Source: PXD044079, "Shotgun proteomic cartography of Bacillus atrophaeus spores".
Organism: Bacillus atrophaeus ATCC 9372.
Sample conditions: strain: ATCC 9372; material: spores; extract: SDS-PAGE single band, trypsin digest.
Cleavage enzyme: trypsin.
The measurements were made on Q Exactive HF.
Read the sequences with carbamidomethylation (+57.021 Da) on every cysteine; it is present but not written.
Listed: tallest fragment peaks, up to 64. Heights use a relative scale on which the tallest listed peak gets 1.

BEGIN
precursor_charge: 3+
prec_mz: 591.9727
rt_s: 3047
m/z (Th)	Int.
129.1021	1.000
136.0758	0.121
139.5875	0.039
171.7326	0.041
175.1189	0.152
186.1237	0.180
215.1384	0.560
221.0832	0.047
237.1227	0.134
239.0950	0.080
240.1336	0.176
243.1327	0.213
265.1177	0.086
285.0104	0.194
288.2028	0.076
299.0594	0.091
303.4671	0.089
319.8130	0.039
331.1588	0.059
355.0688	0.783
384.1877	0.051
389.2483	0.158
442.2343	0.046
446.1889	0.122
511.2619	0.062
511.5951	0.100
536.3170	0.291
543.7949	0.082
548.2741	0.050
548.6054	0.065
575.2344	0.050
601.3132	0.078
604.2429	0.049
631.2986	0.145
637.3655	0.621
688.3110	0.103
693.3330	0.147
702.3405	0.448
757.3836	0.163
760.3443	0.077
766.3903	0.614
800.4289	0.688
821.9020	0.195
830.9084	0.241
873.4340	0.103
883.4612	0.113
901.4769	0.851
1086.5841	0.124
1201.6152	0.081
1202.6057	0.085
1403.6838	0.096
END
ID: IEKSDDGKTYTFTIR - 0.99
Chemical formula: C78H124N20O27
Precursor mass error: +1.0 ppm
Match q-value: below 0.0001
Source protein: Oligopeptide ABC transporter (Binding lipoprotein) (BATR1942_03350, A0ABM5LUU7)
Position in protein: 91-105
Taxon: Bacillus atrophaeus
Observed mass: 1772.896 Da
Order not shown by the fragments: S4-D5, G7-K8
Labelled peaks: {"901.4769": "y7", "800.4289": "y6", "637.3655": "y5", "766.3903": "y13(2+)", "215.1384": "a2", "702.3405": "y12(2+)", "536.3170": "y4", "830.9084": "y14(2+)", "243.1327": "b2", "821.9020": "y14-H2O(2+)", "186.1237": "y3-H2O(2+)", "757.3836": "y13-H2O(2+)", "389.2483": "y3", "175.1189": "y1", "693.3330": "b12(2+)", "237.1227": "int TY-CO", "1086.5841": "y9", "446.1889": "int KSDD", "136.0758": "immonium Y", "883.4612": "y7-H2O", "873.4340": "b8", "688.3110": "b6", "511.5951": "y13(3+)+i", "1403.6838": "y12", "265.1177": "int TY", "543.7949": "y9(2+)", "1201.6152": "y10", "601.3132": "y10(2+)", "288.2028": "y2", "511.2619": "y13(3+)", "331.1588": "int KSD", "442.2343": "y7-H2O(2+)"}